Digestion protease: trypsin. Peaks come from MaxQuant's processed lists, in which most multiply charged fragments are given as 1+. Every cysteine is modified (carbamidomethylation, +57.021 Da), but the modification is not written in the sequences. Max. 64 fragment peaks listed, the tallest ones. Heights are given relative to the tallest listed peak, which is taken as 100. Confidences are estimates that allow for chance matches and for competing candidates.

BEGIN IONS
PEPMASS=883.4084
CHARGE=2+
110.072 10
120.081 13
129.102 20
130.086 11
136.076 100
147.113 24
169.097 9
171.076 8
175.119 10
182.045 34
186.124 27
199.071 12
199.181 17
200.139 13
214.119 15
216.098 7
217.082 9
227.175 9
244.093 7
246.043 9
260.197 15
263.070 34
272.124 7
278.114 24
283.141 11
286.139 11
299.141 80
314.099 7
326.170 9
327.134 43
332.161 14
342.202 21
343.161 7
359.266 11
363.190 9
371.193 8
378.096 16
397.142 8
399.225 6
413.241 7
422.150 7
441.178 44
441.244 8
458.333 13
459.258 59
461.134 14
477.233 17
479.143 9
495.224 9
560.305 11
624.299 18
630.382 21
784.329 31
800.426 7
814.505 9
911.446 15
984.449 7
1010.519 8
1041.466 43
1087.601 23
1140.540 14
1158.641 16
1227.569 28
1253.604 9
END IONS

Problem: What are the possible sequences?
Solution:
1. DM(ox)DTEAGSEAIGDVVIK (high, 99%)

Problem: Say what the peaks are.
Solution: 129.102 y(1)-18; 130.086 y(1)-17; 147.113 y(1); 199.071 b(2)-64; 260.197 y(2); 263.070 b(2); 314.099 b(3)-64; 359.266 y(3); 378.096 b(3); 458.333 y(4); 461.134 b(4)-18; 479.143 b(4); 630.382 y(6); 814.505 y(8); 1087.601 y(11); 1158.641 y(12)

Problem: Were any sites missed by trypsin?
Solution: There are none.

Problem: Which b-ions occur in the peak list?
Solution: b2, b3 and b4.

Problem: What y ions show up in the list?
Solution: y1, y2, y3, y4, y6, y8, y11 and y12.